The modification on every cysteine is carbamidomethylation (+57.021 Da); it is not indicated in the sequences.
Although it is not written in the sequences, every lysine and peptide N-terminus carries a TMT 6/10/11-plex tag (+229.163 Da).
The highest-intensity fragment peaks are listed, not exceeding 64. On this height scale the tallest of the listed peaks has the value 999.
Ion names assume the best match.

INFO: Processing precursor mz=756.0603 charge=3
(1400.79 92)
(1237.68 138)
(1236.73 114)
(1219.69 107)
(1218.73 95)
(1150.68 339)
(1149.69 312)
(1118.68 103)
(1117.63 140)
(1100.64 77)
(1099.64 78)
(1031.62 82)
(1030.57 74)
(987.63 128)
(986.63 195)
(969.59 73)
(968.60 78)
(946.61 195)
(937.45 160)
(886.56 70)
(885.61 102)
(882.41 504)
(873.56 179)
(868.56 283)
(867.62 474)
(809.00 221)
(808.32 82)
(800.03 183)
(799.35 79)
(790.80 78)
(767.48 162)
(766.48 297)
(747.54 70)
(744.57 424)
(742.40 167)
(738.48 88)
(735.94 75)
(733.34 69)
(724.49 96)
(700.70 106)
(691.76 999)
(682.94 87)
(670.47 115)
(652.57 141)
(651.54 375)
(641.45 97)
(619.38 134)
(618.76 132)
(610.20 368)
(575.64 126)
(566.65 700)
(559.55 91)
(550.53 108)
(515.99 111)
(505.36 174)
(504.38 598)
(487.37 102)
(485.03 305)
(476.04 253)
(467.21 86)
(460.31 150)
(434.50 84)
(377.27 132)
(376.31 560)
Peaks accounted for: 376.31 [y1] | 504.38 [y2] | 651.54 [y3] | 766.48 [y4] | 867.62 [y5] | 434.50 [y5²⁺] | 1030.57 [y6] | 515.99 [y6²⁺] | 1117.63 [y7] | 559.55 [y7²⁺] | 691.76 [y9²⁺] | 460.31 [b2] | 670.47 [b4] | 885.61 [b6] | 986.63 [b7] | 1149.69 [b8] | 575.64 [b8²⁺] | 1236.73 [b9] | 618.76 [b9²⁺] | 700.70 [b10²⁺] | 808.32 [b12²⁺] | 882.41 [b13²⁺] | 487.37 [y2-NH3] | 1099.64 [y7-H2O] | 550.53 [y7-H2O²⁺] | 485.03 [b7-H2O²⁺] | 566.65 [b8-H2O²⁺] | 1218.73 [b9-H2O] | 1219.69 [b9-NH3] | 610.20 [b9-H2O²⁺] | 377.27 [y1 isotope] | 505.36 [y2 isotope] | 652.57 [y3 isotope] | 886.56 [b6 isotope] | 987.63 [b7 isotope] | 1118.68 [y7 isotope]
Suggested sequence: TEPINTTYSYTDFQK [99%]
Modified residues: only the fixed ones; Calculated monoisotopic mass: 2265.1571 Da; Mass error: +0.9 ppm; Explained intensity: 67%; Bonds covered: 11 of 14; Protein's organism: Homo sapiens; Observed mass: 2265.159 Da

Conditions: Sample: Homo sapiens. The sample was digested using trypsin. Acquisition details: instrument Orbitrap Fusion Lumos, fragmentation CID. Fragments were measured at unit resolution, so match them within 0.5 m/z.